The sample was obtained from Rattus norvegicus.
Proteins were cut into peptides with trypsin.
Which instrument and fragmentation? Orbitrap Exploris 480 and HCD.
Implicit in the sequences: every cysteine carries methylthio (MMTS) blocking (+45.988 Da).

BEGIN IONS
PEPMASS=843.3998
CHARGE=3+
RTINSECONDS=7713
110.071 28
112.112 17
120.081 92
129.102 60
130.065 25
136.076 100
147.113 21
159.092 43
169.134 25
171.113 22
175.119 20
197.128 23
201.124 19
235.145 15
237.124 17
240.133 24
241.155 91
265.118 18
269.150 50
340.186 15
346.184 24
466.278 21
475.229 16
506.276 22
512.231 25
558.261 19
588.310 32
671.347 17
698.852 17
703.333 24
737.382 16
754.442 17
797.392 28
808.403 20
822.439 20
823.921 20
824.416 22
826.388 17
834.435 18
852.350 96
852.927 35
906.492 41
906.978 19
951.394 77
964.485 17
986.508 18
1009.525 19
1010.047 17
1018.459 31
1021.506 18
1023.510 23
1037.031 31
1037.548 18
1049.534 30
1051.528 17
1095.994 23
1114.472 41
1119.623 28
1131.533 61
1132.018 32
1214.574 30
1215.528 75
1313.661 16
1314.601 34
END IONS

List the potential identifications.
KEPGAFDWSPVVTYVCDLEGNR
Conf.: strong

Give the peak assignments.
y1 +R at 175.12, y3 +GN at 346.18, y4 +E at 475.23, y5 +L at 588.31, y6 +D at 703.33, y7 +C at 852.35, y8 +V at 951.39, y9 +Y at 1114.47, y10 +T at 1215.53, y11 +V at 1314.60, b9 at 1018.46, b10^2+ +P at 558.26, b11 +V at 1214.57, b12 +V at 1313.66, b2-H2O at 240.13, b13-H2O^2+ at 698.85, internal PV-CO at 169.13, internal PV at 197.13, internal VT at 201.12, internal TY-CO at 237.12, internal TY at 265.12, imm F at 120.08, imm Y at 136.08, imm W at 159.09

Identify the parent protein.
Nicotinamide N-methyltransferase (Nnmt, A0ABK0M0V0), residues 100 to 121.

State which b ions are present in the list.
b9, b10, b11 and b12.

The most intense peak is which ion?
The identity of the m/z 136.076 peak is imm Y: the immonium ion of tyrosine.